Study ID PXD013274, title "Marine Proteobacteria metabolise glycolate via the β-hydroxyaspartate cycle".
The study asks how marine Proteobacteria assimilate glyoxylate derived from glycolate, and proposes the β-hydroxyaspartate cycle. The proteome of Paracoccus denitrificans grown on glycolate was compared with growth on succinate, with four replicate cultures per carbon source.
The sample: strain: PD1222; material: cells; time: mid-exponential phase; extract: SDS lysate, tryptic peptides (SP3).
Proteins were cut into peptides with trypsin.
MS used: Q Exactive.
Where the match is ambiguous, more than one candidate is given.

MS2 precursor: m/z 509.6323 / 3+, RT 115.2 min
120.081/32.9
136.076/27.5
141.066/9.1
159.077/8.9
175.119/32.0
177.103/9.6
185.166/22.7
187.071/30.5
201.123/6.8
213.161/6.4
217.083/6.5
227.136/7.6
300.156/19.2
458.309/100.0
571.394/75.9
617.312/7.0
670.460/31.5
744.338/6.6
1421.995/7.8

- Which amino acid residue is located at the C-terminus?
  That is arginine (R).

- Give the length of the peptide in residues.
  14 residues in total.

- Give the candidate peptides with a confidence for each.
  GELVTDEIVIGLIR
Assignment confidence: 0.99
Close rivals: none

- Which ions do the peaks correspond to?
  159.077 is a_2 | 175.119 is y_1 | 185.166 is int LV-CO | 187.071 is b_2 | 201.123 is int VT | 213.161 is int LV | 217.083 is int TD | 300.156 is b_3 | 458.309 is y_4 | 571.394 is y_5 | 670.460 is y_6 | 744.338 is b_7

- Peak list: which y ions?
  y1, y4, y5 and y6.

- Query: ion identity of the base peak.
  The ion y_4 gives the peak at m/z 458.309; it corresponds to the last 4 residues (GLIR), charge 1+.

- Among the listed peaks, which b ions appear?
  b2, b3 and b7.